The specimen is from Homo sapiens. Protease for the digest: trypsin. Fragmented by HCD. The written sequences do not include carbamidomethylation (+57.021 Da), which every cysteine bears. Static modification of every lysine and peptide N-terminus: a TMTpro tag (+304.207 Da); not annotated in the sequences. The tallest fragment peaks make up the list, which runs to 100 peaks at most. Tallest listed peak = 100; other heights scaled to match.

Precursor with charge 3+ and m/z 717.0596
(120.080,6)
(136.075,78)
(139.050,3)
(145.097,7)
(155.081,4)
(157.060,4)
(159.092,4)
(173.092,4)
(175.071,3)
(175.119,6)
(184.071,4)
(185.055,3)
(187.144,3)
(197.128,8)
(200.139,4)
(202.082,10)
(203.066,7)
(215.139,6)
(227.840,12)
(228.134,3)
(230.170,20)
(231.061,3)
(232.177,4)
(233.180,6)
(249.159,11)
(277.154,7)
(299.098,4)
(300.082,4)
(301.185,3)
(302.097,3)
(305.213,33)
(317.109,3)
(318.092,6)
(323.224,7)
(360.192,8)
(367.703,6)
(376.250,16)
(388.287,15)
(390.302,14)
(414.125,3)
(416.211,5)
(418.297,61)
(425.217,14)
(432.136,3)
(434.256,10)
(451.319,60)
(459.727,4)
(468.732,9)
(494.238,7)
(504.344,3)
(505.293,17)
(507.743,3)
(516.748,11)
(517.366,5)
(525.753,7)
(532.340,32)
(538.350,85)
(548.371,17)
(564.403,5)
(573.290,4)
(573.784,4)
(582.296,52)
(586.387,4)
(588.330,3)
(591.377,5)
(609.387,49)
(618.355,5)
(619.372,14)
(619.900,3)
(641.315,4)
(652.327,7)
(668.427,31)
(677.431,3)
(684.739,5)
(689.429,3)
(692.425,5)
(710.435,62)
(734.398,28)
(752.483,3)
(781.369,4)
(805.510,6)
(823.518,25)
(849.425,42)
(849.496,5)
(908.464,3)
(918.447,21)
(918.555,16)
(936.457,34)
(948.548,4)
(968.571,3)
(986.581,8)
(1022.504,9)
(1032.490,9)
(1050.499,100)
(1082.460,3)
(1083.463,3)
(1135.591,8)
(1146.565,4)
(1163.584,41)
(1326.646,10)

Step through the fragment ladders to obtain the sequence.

The precursor is at m/z 717.0596, its charge is 3+, and its neutral mass is 2148.157 Da.

The y-ion series, read from the C-terminus, with a start of 19.018 (water plus a proton):
y1 451.319: +432.301 = K(+304.21)
y2 538.350: +87.031 = S
y3 609.387: +71.037 = A
y4 710.435: +101.048 = T
y5 823.518: +113.083 = L/I
y6 986.581: +163.063 = Y
Going from the last y ion to the whole peptide (MH+): 1162.58 = a gap, not read here

b series (read from the N-terminus; start 1.007, a proton):
b1 418.297: +417.290 = L/I with the terminal +304.21
b2 532.340: +114.043 = N
b3 619.372: +87.032 = S
b4 734.398: +115.026 = D
b5 849.425: +115.027 = D
b6 936.457: +87.032 = S
b7 1050.499: +114.042 = N
b8 1163.584: +113.085 = L/I
b9 1326.646: +163.062 = Y

Assigned peptide INSDDSNLYLTASK, theoretical mass 2148.156 Da. The masses do not tell L from I, so that choice is not read from the ladders.

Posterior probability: 99%
Ion assignments: y1 at 451.32 | y2 at 538.35 | y3 at 609.39 | y4 at 710.44 | y5 at 823.52 | y6 at 986.58 | b1 at 418.30 | b2 at 532.34 | b3 at 619.37 | b4 at 734.40 | b5 at 849.43 | b6 at 936.46 | b7 at 1050.50 | b8 at 1163.58 | b9 at 1326.65 | y4-H2O at 692.43 | y5-H2O at 805.51 | y6-H2O at 968.57 | b6-H2O at 918.45 | b7-H2O at 1032.49 | b8-NH3 at 1146.57 | a1 at 390.30 | a2 at 504.34 | a3 at 591.38 | a6 at 908.46 | a7 at 1022.50 | a8 at 1135.59 | int. TA-CO at 145.10 | int. TA-H2O at 155.08 | int. TA at 173.09 | int. SD-CO at 175.07 | int. NS-H2O at 184.07 | int. SD-H2O at 185.06 | int. LT-CO at 187.14 | int. LT-H2O at 197.13 | int. NL-CO at 200.14 | int. NS at 202.08 | int. SD at 203.07 | int. LT at 215.14 | int. NL at 228.13 | int. DD at 231.06 | int. LY-CO at 249.16 | int. LY at 277.15 | int. NSD-H2O at 299.10 | int. SDD-H2O at 300.08 | int. NSD at 317.11 | int. SDD at 318.09 | int. NSDD at 432.14 | immonium Y at 136.08 | cleaved tag at 305.21